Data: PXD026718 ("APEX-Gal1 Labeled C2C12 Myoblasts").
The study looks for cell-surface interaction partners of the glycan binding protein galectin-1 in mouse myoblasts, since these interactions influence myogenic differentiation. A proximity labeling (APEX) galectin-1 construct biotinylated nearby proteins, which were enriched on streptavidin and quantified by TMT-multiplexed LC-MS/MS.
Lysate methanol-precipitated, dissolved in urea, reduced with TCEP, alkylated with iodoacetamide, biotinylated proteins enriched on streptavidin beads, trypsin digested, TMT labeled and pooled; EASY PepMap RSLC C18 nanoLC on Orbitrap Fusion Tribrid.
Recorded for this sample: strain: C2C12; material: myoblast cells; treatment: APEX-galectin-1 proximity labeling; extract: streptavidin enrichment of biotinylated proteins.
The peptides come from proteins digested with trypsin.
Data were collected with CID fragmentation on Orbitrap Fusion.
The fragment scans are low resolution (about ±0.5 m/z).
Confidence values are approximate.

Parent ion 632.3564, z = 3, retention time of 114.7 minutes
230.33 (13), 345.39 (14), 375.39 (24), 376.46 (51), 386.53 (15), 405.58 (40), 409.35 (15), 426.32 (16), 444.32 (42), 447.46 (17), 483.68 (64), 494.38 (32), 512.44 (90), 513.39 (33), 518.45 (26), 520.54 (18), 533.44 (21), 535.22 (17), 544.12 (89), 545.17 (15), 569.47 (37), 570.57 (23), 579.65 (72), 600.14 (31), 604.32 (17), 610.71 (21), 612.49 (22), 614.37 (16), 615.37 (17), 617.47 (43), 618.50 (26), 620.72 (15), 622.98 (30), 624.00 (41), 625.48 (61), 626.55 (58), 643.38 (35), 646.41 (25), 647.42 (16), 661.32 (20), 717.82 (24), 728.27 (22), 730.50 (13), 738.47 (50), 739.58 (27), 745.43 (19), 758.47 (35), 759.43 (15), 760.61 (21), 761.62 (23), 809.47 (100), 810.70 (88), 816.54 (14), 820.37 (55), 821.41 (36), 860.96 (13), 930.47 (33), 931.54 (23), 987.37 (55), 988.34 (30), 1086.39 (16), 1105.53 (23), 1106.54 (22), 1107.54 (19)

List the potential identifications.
{"[+229.1629]-GSLGVDGDGVALLHVTR": 0.99}

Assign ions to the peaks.
512.44 y4+ | 625.48 y5+ | 738.47 y6+ | 809.47 y7+ | 483.68 y9++ | 569.47 y11++ | 761.62 y15++ | 643.38 b5+ | 758.47 b6+ | 930.47 b8+ | 987.37 b9+ | 494.38 b9++ | 544.12 b10++ | 579.65 b11++ | 860.96 b16++ | 615.37 a5+ | 513.39 y4+ isotope | 739.58 y6+ isotope | 759.43 b6+ isotope | 931.54 b8+ isotope | 988.34 b9+ isotope

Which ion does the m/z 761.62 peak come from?
m/z 761.62, ion y15++, the last 15 residues (LGVDGDGVALLHVTR), charge 2+.

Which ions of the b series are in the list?
b5, b6, b8, b9, b10, b11 and b16.

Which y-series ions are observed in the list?
y4, y5, y6, y7, y9, y11 and y15.